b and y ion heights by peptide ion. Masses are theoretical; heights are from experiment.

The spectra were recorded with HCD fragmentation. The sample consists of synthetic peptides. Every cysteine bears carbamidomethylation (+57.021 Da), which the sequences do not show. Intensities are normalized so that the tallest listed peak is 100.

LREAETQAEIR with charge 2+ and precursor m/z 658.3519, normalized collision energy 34
175.119 46 y1
270.192 15 b2
288.203 100 y2
488.283 8 y4
599.315 15 b5
717.389 23 y6
828.421 15 b7
846.432 15 y7
899.458 15 b8
917.469 31 y8
1028.501 92 b9
1046.511 54 y9
1141.585 8 b10

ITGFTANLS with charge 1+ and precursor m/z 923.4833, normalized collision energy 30
215.139 48 b2
219.134 7 y2
272.160 26 b3
333.177 7 y3
419.229 25 b4
505.262 15 y5
520.277 29 b5
591.314 44 b6
705.357 100 b7
818.441 61 b8

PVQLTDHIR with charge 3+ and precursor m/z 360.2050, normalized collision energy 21
175.119 17 y1
197.128 50 b2
213.135 38 y3 2+
270.648 10 y4 2+
288.203 29 y2
321.172 19 y5 2+
325.187 31 b3
377.714 36 y6 2+
396.206 7 b7 2+
425.262 43 y3
438.271 14 b4
441.743 83 y7 2+
491.277 100 y8 2+
540.289 36 y4
641.337 52 y5
654.346 7 b6
754.421 45 y6

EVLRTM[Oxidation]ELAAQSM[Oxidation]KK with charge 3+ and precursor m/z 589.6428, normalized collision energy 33
147.113 15 y1
229.118 27 b2
255.141 2 y4 2+
275.208 17 y2
319.171 10 y5 2+
342.202 1 b3
354.689 44 y6 2+
373.697 5 b6 2+
390.208 38 y7 2+
422.243 14 y3
438.218 25 b7 2+
446.750 14 y8 2+
494.760 14 b8 2+
498.303 10 b4
509.275 54 y4
511.271 3 y9 2+
530.279 8 b9 2+
599.351 5 b5
635.312 3 y11 2+
637.334 42 y5
673.343 3 b12 2+
708.371 96 y6
713.363 10 y12 2+
746.387 13 b6
769.905 49 y13 2+
779.408 100 y7
810.908 2 b14 2+
819.439 5 y14 2+
875.429 73 b7
892.492 10 y8
988.513 15 b8
1021.535 4 y9
1059.550 10 b9
1130.587 5 b10

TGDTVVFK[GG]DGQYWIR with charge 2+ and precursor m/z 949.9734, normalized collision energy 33
159.076 5 b2
175.119 16 y1
274.103 25 b3
288.203 7 y2
375.151 31 b4
474.219 27 b5
474.282 9 y3
573.288 8 b6
590.299 3 y8 2+
637.346 10 y4
663.833 6 y9 2+
720.356 2 b7
765.404 3 y5
822.426 59 y6
937.453 53 y7
1179.591 50 y8
1326.659 100 y9
1425.727 67 y10
1524.796 8 y11

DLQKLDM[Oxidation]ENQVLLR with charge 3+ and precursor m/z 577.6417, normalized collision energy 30
175.119 30 y1
229.118 37 b2
288.203 33 y2
357.177 10 b3
371.732 2 y6 2+
401.287 100 y3
430.713 3 b7 2+
485.272 7 b4
495.234 2 b8 2+
500.355 90 y4
552.255 8 b9 2+
598.356 10 b5
616.285 17 b10 2+
628.414 45 y5
687.874 17 y11 2+
713.383 15 b6
742.457 25 y6
751.903 17 y12 2+
860.418 8 b7
871.500 8 y7
989.461 7 b8
1018.535 2 y8
1103.504 5 b9
1133.562 2 y9
1231.562 2 b10
1246.646 3 y10

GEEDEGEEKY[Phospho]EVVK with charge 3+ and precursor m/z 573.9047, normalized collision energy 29
147.113 23 y1
173.128 2 y3 2+
187.071 62 b2
246.181 11 y2
316.114 4 b3
345.250 3 y3
423.212 3 y6 2+
431.141 2 b4
474.292 2 y4
487.733 8 y7 2+
552.255 3 y8 2+
580.765 42 y9 2+
645.287 20 y10 2+
702.800 61 y11 2+
717.322 9 y5
767.321 100 y12 2+
845.417 3 y6

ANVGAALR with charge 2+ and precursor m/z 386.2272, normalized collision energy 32
175.119 24 y1
186.087 57 b2
285.156 2 b3
288.203 4 y2
359.240 15 y3
430.277 23 y4
487.299 100 y5
586.367 38 y6
700.410 3 y7

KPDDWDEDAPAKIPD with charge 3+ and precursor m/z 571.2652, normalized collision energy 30
134.045 2 y1
226.155 4 b2
231.098 47 y2
320.687 100 y6 2+
321.648 2 b5 2+
341.182 2 b3
344.182 5 y3
356.205 4 y7 2+
379.161 3 b6 2+
443.682 4 b7 2+
456.209 6 b4
472.277 4 y4
501.196 8 b8 2+
536.715 1 b9 2+
543.314 12 y5
640.366 35 y6
642.288 8 b5
684.807 1 b12 2+
711.404 3 y7
741.349 7 b13 2+
757.315 21 b6
826.430 1 y8
886.358 10 b7
1001.385 29 b8
1072.422 14 b9
1240.512 3 b11

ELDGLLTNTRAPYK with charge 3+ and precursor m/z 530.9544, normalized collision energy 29
147.113 8 y1
243.134 3 b2
407.229 5 y3
425.233 6 y7 2+
475.756 45 y8 2+
478.266 3 y4
532.298 100 y9 2+
588.840 13 y10 2+
617.351 39 y11 2+
634.367 1 y5
674.865 59 y12 2+
731.407 3 y13 2+
735.415 5 y6
849.458 12 y7
950.505 19 y8
1063.589 6 y9

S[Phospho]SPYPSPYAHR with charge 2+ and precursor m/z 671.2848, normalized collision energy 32
175.119 7 y1
312.178 3 y2
322.169 6 y5 2+
352.090 3 b3
365.685 2 y6 2+
383.215 3 y3
414.212 14 y7 2+
495.743 3 y8 2+
544.270 4 y9 2+
546.278 1 y4
587.786 1 y10 2+
643.331 21 y5
730.363 10 y6
827.416 100 y7
990.479 49 y8
1087.532 5 y9

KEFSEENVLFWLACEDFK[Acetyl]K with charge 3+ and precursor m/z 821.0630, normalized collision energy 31
147.113 18 y1
258.145 2 b2
317.218 33 y2
405.213 2 b3
432.690 3 b7 2+
434.697 7 y6 2+
464.287 18 y3
482.225 8 b8 2+
538.767 2 b9 2+
579.314 18 y4
621.288 3 b5
705.340 8 b11 2+
708.356 17 y5
864.373 27 b7
868.387 45 y6
939.424 100 y7
963.442 46 b8
1052.508 45 y8
1076.526 44 b9
1223.594 56 b10
1238.587 24 y9
1385.656 16 y10
1409.674 8 b11